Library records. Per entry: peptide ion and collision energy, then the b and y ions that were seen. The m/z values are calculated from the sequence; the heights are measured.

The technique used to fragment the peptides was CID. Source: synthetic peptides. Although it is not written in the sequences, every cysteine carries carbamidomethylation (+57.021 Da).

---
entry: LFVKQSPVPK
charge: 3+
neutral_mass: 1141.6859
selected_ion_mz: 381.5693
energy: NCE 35
peaks:
  441.774: 1.000  # y8^2
  515.308: 0.348  # y9^2
  261.160: 0.143  # b2
  440.287: 0.072  # y4
  244.166: 0.045  # y2
  220.647: 0.035  # y4^2
  352.211: 0.034  # b6^2
  343.234: 0.034  # y3
  392.240: 0.033  # y7^2
  655.377: 0.030  # y6
  360.228: 0.021  # b3
  527.319: 0.021  # y5
  450.271: 0.013  # b8^2
  703.414: 0.012  # b6
  400.737: 0.011  # b7^2
  488.323: 0.010  # b4
  328.192: 0.010  # y6^2
  498.797: 0.009  # b9^2
  264.163: 0.008  # y5^2
  147.113: 0.006  # y1
  308.694: 0.006  # b5^2
  616.382: 0.005  # b5
  783.472: 0.002  # y7
  899.535: 0.002  # b8
  882.541: 0.001  # y8
  800.466: 0.001  # b7
  172.121: 0.001  # y3^2
  996.588: 0.001  # b9

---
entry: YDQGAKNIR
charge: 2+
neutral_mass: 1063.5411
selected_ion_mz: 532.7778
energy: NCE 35
peaks:
  393.733: 1.000  # y7^2
  658.399: 0.453  # y6
  451.246: 0.424  # y8^2
  402.246: 0.130  # y3
  407.156: 0.076  # b3
  601.378: 0.062  # y5
  786.458: 0.062  # y7
  279.098: 0.046  # b2
  288.203: 0.044  # y2
  890.437: 0.042  # b8
  389.180: 0.035  # b7^2
  175.119: 0.033  # y1
  445.722: 0.028  # b8^2
  464.178: 0.022  # b4
  329.703: 0.021  # y6^2
  663.310: 0.019  # b6
  301.193: 0.014  # y5^2
  901.485: 0.013  # y8
  777.353: 0.010  # b7
  265.674: 0.006  # y4^2
  530.341: 0.002  # y4
  535.215: 0.001  # b5

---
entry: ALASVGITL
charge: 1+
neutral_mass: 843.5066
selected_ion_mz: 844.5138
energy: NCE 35
peaks:
  612.372: 1.000  # b7
  713.419: 0.582  # b8
  589.356: 0.231  # y6
  499.287: 0.208  # b6
  502.324: 0.170  # y5
  660.393: 0.144  # y7
  442.266: 0.137  # b5
  343.198: 0.016  # b4
  403.255: 0.013  # y4
  256.166: 0.010  # b3
  773.477: 0.009  # y8
  346.234: 0.004  # y3

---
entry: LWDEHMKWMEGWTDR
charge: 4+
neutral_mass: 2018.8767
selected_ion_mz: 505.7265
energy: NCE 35
peaks:
  636.271: 1.000  # y14^3
  391.194: 0.515  # y3
  535.903: 0.348  # y12^3
  574.245: 0.292  # y13^3
  543.904: 0.230  # b12^3
  462.870: 0.222  # b10^3
  634.294: 0.206  # y5
  722.313: 0.184  # b11^2
  693.802: 0.174  # b10^2
  415.198: 0.136  # b3
  300.171: 0.135  # b2
  577.273: 0.128  # y4
  577.587: 0.128  # b13^3
  481.878: 0.103  # b11^3
  290.146: 0.074  # y2
  604.779: 0.074  # y9^2
  175.119: 0.070  # y1
  670.300: 0.070  # y10^2
  629.281: 0.070  # b9^2
  289.140: 0.060  # y4^2
  815.352: 0.057  # b12^2
  341.153: 0.052  # b5^2
  492.889: 0.045  # y11^3
  615.929: 0.026  # b14^3
  763.337: 0.025  # y6
  196.100: 0.024  # y3^2
  470.721: 0.023  # b7^2
  563.761: 0.018  # b8^2
  681.299: 0.017  # b5
  540.732: 0.016  # y8^2
  382.172: 0.016  # y6^2
  447.202: 0.011  # y10^3
  812.340: 0.010  # b6
  403.522: 0.009  # y9^3
  940.435: 0.008  # b7
  738.829: 0.008  # y11^2
  314.150: 0.005  # b7^3
  860.864: 0.002  # y13^2
  894.377: 0.002  # y7
  1386.597: 0.001  # b10
  1126.514: 0.001  # b8
  1080.457: 0.001  # y8

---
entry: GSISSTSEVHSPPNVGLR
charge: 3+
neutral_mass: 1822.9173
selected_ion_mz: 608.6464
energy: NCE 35
peaks:
  783.897: 1.000  # y15^2
  740.357: 0.408  # b15^2
  740.381: 0.408  # y14^2
  696.865: 0.246  # y13^2
  646.341: 0.136  # y12^2
  602.825: 0.130  # y11^2
  840.439: 0.106  # y16^2
  345.177: 0.070  # b4
  345.224: 0.070  # y3
  538.304: 0.049  # y10^2
  488.770: 0.039  # y9^2
  258.145: 0.027  # b3
  752.441: 0.023  # y7
  585.275: 0.022  # b12^2
  376.724: 0.020  # y7^2
  655.389: 0.018  # y6
  432.209: 0.015  # b5
  839.473: 0.015  # y8
  533.257: 0.013  # b6
  749.331: 0.010  # b8
  825.410: 0.008  # b17^2
  420.240: 0.008  # y8^2
  328.198: 0.007  # y6^2
  848.400: 0.007  # b9
  444.293: 0.007  # y4
  620.289: 0.006  # b7
  288.203: 0.006  # y2
  690.823: 0.005  # b14^2
  768.868: 0.005  # b16^2
  985.458: 0.005  # b10
  536.749: 0.005  # b11^2
  493.233: 0.004  # b10^2
  558.336: 0.003  # y5
  1072.491: 0.003  # b11
  633.802: 0.003  # b13^2
  175.119: 0.003  # y1
  173.116: 0.002  # y3^2
  976.532: 0.001  # y9
  1392.723: 0.001  # y13
  1169.543: 0.001  # b12
  1075.601: 0.001  # y10

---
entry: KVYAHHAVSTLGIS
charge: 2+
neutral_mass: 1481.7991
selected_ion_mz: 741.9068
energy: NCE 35
peaks:
  689.385: 1.000  # b13^2
  632.844: 0.438  # b12^2
  604.333: 0.230  # b11^2
  906.494: 0.149  # b8
  599.330: 0.049  # b5
  884.484: 0.046  # y9
  807.426: 0.040  # b7
  677.859: 0.028  # y13^2
  577.319: 0.027  # y6
  993.526: 0.027  # b9
  1021.543: 0.026  # y10
  1094.574: 0.021  # b10
  547.791: 0.020  # b10^2
  1092.580: 0.019  # y11
  1255.643: 0.016  # y12
  1264.680: 0.016  # b12
  1207.658: 0.015  # b11
  462.271: 0.013  # b4
  389.239: 0.011  # y4
  628.325: 0.010  # y12^2
  736.389: 0.009  # b6
  490.287: 0.009  # y5
  391.234: 0.007  # b3
  1354.711: 0.005  # y13
  511.275: 0.003  # y10^2
  276.155: 0.002  # y3
  497.267: 0.002  # b9^2
  228.171: 0.002  # b2
  219.134: 0.002  # y2
  747.425: 0.001  # y8
  442.745: 0.001  # y9^2
  404.217: 0.001  # b7^2
  1377.764: 0.001  # b13

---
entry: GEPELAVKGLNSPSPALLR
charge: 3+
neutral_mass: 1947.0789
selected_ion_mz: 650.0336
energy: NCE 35
peaks:
  881.473: 1.000  # b9
  881.515: 1.000  # y17^2
  753.462: 0.905  # y7
  711.925: 0.778  # y14^2
  598.320: 0.771  # b12^2
  676.406: 0.591  # y13^2
  768.467: 0.392  # y15^2
  377.235: 0.367  # y7^2
  626.872: 0.360  # y12^2
  526.251: 0.279  # b5
  569.377: 0.255  # y5
  597.288: 0.243  # b6
  696.356: 0.212  # b7
  562.825: 0.200  # y11^2
  994.557: 0.192  # b10
  497.782: 0.163  # b10^2
  824.451: 0.161  # b8
  840.494: 0.157  # y8
  954.537: 0.149  # y9
  832.988: 0.144  # y16^2
  420.751: 0.127  # y8^2
  554.803: 0.126  # b11^2
  1195.632: 0.108  # b12
  1108.600: 0.089  # b11
  477.772: 0.087  # y9^2
  656.409: 0.076  # y6
  690.362: 0.071  # b14^2
  413.167: 0.055  # b4
  887.491: 0.046  # b18^2
  830.949: 0.040  # b17^2
  285.192: 0.031  # y5^2
  412.729: 0.027  # b8^2
  288.203: 0.025  # y2
  1067.621: 0.025  # y10
  472.324: 0.024  # y4
  187.071: 0.022  # b2
  328.708: 0.017  # y6^2
  738.888: 0.014  # b15^2
  401.287: 0.013  # y3
  1124.642: 0.013  # y11
  441.240: 0.013  # b9^2
  284.124: 0.011  # b3
  534.314: 0.011  # y10^2
  774.407: 0.009  # b16^2
  201.147: 0.007  # y3^2
  946.036: 0.006  # y18^2
  1379.717: 0.006  # b14
  1351.806: 0.001  # y13
  1252.737: 0.001  # y12

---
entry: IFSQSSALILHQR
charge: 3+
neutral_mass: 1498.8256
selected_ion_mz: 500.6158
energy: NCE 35
peaks:
  620.344: 1.000  # y11^2
  693.878: 0.238  # y12^2
  261.160: 0.149  # b2
  175.119: 0.080  # y1
  512.799: 0.061  # y9^2
  576.828: 0.048  # y10^2
  440.236: 0.035  # y3
  553.320: 0.024  # y4
  666.405: 0.018  # y5
  721.352: 0.017  # b7
  476.250: 0.016  # b4
  469.283: 0.016  # y8^2
  348.192: 0.015  # b3
  303.178: 0.014  # y2
  425.767: 0.010  # y7^2
  277.164: 0.008  # y4^2
  599.335: 0.007  # b11^2
  834.436: 0.005  # b8
  663.364: 0.005  # b12^2
  650.314: 0.004  # b6
  563.282: 0.004  # b5
  333.706: 0.004  # y5^2
  850.526: 0.004  # y7
  937.558: 0.003  # y8
  779.489: 0.003  # y6
  947.520: 0.003  # b9
  390.248: 0.002  # y6^2
  1024.590: 0.002  # y9
  1060.604: 0.001  # b10

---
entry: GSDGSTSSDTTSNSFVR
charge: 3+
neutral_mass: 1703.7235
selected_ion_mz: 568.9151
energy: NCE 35
peaks:
  557.262: 1.000  # y10^2
  709.363: 0.054  # y6
  622.331: 0.054  # y5
  508.288: 0.036  # y4
  421.256: 0.035  # y3
  355.185: 0.018  # y6^2
  405.709: 0.014  # y7^2
  810.410: 0.012  # y7
  600.778: 0.012  # y11^2
  723.329: 0.010  # y14^2
  780.842: 0.009  # y15^2
  274.187: 0.009  # y2
  456.233: 0.008  # y8^2
  996.375: 0.008  # b11
  175.119: 0.008  # y1
  592.221: 0.007  # b7
  651.302: 0.007  # y12^2
  794.280: 0.007  # b9
  895.328: 0.007  # b10
  505.189: 0.006  # b6
  513.746: 0.005  # y9^2
  311.669: 0.004  # y5^2
  404.141: 0.004  # b5
  317.109: 0.004  # b4
  679.253: 0.003  # b8
  260.088: 0.003  # b3
  1083.407: 0.002  # b12
  254.648: 0.002  # y4^2
  911.458: 0.001  # y8
  1284.482: 0.001  # b14
  1026.485: 0.001  # y9
  1197.450: 0.001  # b13
  211.132: 0.001  # y3^2

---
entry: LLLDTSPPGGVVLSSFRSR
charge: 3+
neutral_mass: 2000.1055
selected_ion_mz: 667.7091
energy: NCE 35
peaks:
  887.976: 1.000  # y17^2
  679.881: 0.857  # y13^2
  831.434: 0.607  # y16^2
  723.397: 0.454  # y14^2
  773.920: 0.378  # y15^2
  643.366: 0.156  # b6
  227.175: 0.130  # b2
  556.334: 0.078  # b5
  455.286: 0.078  # b4
  340.259: 0.054  # b3
  652.353: 0.029  # y5
  739.385: 0.022  # y6
  852.469: 0.012  # y7
  582.828: 0.008  # y11^2
  894.493: 0.008  # b9
  554.317: 0.006  # y10^2
  370.196: 0.005  # y6^2
  740.419: 0.005  # b7
  1107.627: 0.004  # y10
  565.320: 0.004  # y4
  262.151: 0.004  # y2
  283.164: 0.004  # y4^2
  418.252: 0.003  # y3
  837.472: 0.003  # b8
  870.488: 0.003  # b17^2
  951.515: 0.002  # b10
  951.537: 0.002  # y8
  209.630: 0.002  # y3^2
  1261.701: 0.001  # y12
  1050.583: 0.001  # b11
  1050.605: 0.001  # y9
  1164.648: 0.001  # y11
  944.518: 0.001  # y18^2